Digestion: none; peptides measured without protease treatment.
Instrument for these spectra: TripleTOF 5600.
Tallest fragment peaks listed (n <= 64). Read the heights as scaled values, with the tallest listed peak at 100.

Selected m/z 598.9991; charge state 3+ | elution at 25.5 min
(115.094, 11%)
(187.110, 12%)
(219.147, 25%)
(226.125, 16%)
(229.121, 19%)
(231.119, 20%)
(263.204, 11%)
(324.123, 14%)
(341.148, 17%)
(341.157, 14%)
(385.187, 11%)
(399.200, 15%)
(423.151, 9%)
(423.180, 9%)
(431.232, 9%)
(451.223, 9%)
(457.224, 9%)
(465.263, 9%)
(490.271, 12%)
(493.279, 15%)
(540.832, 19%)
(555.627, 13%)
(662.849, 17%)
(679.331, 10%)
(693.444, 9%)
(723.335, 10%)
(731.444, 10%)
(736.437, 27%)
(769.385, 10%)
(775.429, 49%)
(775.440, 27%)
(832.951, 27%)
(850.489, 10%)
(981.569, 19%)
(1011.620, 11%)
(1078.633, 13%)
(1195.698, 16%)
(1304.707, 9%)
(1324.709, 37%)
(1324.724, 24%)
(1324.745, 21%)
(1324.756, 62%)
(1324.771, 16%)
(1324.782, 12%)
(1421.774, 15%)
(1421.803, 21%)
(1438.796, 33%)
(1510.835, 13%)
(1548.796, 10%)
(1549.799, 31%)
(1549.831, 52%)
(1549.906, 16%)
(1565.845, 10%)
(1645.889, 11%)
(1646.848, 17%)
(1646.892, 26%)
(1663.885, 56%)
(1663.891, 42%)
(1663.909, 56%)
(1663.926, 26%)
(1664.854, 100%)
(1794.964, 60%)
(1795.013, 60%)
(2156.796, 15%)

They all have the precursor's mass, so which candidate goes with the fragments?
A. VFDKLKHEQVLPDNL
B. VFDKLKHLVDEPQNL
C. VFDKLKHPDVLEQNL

B

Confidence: almost certain
Fragment annotation: y13 1548.796 | b4 490.271 | b6 731.444 | b8 981.569 | b9^2 540.832 | b10 1195.698 | b11 1324.724 | b11^2 662.849 | b12 1421.774 | b13 1549.831 | b13^2 775.429 | b14 1663.885 | y2-NH3 229.121 | b7-H2O 850.489 | b14-H2O 1645.889 | b14-NH3 1646.848 | a2 219.147 | parent 1794.964 | int LVDE 457.224